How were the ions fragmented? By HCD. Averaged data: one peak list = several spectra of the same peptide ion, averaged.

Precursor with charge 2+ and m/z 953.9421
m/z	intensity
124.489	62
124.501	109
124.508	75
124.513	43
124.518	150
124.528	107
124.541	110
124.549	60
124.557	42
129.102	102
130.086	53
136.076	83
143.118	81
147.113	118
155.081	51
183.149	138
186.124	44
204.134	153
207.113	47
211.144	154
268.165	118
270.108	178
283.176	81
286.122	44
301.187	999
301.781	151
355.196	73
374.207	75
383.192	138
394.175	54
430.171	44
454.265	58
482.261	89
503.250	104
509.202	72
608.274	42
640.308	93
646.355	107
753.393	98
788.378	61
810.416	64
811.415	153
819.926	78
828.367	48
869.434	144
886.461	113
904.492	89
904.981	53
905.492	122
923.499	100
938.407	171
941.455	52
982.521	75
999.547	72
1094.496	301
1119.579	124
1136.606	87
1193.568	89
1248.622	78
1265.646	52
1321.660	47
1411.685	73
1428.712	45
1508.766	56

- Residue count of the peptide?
  The peptide has 17 residues.

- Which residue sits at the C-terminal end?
  K, lysine.

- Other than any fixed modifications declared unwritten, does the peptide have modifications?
  Yes, the peptide carries phosphorylation on Y5.

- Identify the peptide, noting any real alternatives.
  GMPLY[+79.9663]EHIAELNGTPGK
Certainty: 0.98

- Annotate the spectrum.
  y1-H2O+ = 129.102, y1-NH3+ = 130.086, imm. Y = 136.076, y1+ = 147.113, y2-H2O+ = 186.124, y2+ = 204.134, y3-H2O+ = 283.176, b3+ = 286.122, y3+ = 301.187, y9-NH3+ = 869.434, y9+ = 886.461, y10-NH3+ = 982.521, y10+ = 999.547, y11-NH3+ = 1119.579, y11+ = 1136.606, y12-NH3+ = 1248.622, y12+ = 1265.646

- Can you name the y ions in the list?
  y1, y2, y3, y9, y10, y11 and y12.

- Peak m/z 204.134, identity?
  The signal at m/z 204.134 is annotated y2+: the last 2 residues (GK), charge 1+.

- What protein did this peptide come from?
  Enolase (eno, P0A6P9), residues 127 to 143.

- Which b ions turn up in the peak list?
  b3.